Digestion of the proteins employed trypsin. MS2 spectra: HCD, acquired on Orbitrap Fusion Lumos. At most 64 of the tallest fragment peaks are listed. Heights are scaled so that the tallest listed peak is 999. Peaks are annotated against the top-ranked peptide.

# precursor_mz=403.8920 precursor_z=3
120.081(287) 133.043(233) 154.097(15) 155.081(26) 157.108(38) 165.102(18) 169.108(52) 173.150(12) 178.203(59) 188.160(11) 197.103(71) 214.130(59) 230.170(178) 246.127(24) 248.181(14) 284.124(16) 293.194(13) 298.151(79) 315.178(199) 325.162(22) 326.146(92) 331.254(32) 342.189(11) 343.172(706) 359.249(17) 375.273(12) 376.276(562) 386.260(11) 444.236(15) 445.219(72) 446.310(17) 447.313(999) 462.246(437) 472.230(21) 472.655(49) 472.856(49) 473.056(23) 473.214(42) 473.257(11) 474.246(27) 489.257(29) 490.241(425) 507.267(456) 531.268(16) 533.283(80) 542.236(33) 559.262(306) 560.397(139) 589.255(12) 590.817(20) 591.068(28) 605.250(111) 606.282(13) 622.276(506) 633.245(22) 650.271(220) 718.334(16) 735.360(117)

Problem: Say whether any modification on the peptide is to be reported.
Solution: Yes, carbamidomethylation on C5 and a TMT 6/10/11-plex tag on K8.

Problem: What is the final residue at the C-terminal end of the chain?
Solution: Lysine [K].

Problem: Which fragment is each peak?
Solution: 120.081 immonium F, 133.043 immonium C(cam), 197.103 b2-NH3+, 214.130 b2+, 230.170 intact tag, 315.178 a3+, 325.162 b3-H2O+, 326.146 b3-NH3+, 343.172 b3+, 359.249 y1-NH3+, 376.276 y1+, 447.313 y2+, 462.246 a4+, 472.230 b4-H2O+, 473.214 b4-NH3+, 490.241 b4+, 560.397 y3+, 622.276 a5+, 633.245 b5-NH3+, 650.271 b5+

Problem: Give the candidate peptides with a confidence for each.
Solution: RGEFC[+57.0215]IAK[+229.1629] [almost certain]

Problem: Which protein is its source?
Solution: Staphylococcal nuclease domain-containing protein 1 (Snd1, Q78PY7), residues 732 to 739.